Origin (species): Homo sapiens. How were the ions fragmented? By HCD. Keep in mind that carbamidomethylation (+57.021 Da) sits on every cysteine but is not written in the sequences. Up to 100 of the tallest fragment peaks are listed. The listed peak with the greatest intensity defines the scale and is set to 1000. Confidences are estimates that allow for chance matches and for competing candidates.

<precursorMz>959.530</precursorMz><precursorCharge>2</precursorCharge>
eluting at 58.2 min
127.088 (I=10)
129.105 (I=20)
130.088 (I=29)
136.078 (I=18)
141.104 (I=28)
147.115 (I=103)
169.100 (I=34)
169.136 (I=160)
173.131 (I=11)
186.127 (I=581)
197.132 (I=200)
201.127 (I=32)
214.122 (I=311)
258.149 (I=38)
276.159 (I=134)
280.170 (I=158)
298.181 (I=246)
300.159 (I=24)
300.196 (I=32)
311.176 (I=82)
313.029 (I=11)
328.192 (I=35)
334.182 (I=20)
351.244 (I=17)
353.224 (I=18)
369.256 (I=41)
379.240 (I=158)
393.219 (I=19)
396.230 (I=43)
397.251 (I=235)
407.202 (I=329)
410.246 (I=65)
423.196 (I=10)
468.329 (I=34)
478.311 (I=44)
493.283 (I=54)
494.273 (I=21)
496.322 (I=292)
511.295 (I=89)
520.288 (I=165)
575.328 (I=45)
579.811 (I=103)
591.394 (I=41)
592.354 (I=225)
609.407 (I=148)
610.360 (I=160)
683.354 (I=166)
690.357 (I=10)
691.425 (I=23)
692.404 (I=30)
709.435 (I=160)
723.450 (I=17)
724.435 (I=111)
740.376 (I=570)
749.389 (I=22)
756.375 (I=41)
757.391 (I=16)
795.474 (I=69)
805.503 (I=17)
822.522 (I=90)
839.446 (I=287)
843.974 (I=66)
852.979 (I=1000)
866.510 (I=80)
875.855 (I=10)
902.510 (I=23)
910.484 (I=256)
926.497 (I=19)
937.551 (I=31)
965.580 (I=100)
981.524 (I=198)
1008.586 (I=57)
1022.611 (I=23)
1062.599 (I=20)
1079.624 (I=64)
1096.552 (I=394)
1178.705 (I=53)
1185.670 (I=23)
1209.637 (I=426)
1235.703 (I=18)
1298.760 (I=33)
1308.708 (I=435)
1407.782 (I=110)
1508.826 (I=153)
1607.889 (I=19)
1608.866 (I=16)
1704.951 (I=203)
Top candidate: NVPVTVVLDAAVGYIMEK (prob. 99%)
Monoisotopic mass: 1917.0281 Da; Matched intensity: 88%; Species: Homo sapiens
Peak assignments: 852.979 is y16²⁺, 186.127 is a2, 740.376 is y6, 1308.708 is y12, 1209.637 is y11, 1096.552 is y10, 407.202 is y3, 214.122 is b2, 496.322 is int PVTVV, 839.446 is y7, 910.484 is y8, 298.181 is int PVT, 397.251 is int VPVT, 592.354 is b6-H2O, 1704.951 is y16, 197.132 is int VP, 981.524 is y9, 683.354 is y5, 520.288 is y4, 709.435 is b7, 169.136 is int VP-CO, 610.360 is b6, 280.170 is int PVT-H2O, 1508.826 is y14, 609.407 is int PVTVVL, 276.159 is y2, 1407.782 is y13, 147.115 is y1, 822.522 is b8, 511.295 is b5, 311.176 is b3, 843.974 is y16-H2O²⁺, 410.246 is b4, 1079.624 is b11, 1008.586 is b10, 493.283 is b5-H2O, 1178.705 is b12, 258.149 is y2-H2O, 328.192 is int VLD, 201.127 is int VT, 300.196 is int VTV, 937.551 is b9, 692.404 is b7-NH3, 130.088 is y1-NH3, 300.159 is int LDA, 691.425 is b7-H2O, 902.510 is y17²⁺, 494.273 is b5-NH3, 334.182 is int GYI, 129.105 is y1-H2O, 1062.599 is b11-NH3, 1607.889 is y15, 393.219 is b4-NH3, 136.078 is immonium Y, 173.131 is int VT-CO